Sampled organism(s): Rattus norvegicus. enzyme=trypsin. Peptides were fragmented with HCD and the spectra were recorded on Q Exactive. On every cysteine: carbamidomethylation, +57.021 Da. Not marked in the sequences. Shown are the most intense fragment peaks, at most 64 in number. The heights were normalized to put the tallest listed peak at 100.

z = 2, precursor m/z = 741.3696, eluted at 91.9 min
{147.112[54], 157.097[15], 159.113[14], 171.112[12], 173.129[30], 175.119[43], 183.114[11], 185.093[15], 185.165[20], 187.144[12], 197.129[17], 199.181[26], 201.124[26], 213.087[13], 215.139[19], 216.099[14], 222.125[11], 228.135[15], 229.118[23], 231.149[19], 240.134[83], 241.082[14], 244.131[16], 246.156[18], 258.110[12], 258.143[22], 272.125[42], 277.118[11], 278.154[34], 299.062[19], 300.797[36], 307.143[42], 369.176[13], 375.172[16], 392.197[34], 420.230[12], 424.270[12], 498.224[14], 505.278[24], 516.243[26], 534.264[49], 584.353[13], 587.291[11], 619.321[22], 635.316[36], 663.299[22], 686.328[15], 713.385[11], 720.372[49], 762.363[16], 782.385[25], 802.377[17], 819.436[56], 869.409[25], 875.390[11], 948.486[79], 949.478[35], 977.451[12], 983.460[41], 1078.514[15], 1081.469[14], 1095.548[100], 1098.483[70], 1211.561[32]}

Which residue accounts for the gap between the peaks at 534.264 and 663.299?
The interval measures 129.035 and matches glutamate (E), residue mass 129.043.

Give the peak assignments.
147.112 -> y1; 278.154 -> y2; 392.197 -> y3; 505.278 -> y4; 619.321 -> y5; 720.372 -> y6; 819.436 -> y7; 948.486 -> y8; 1095.548 -> y9; 534.264 -> b4; 663.299 -> b5; 762.363 -> b6; 977.451 -> b8; 375.172 -> y3-NH3; 1078.514 -> y9-NH3; 241.082 -> b2-H2O; 369.176 -> b3-H2O; 516.243 -> b4-H2O

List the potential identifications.
[+42.0106]-SEKFEVTNLNMK
Probability: 99%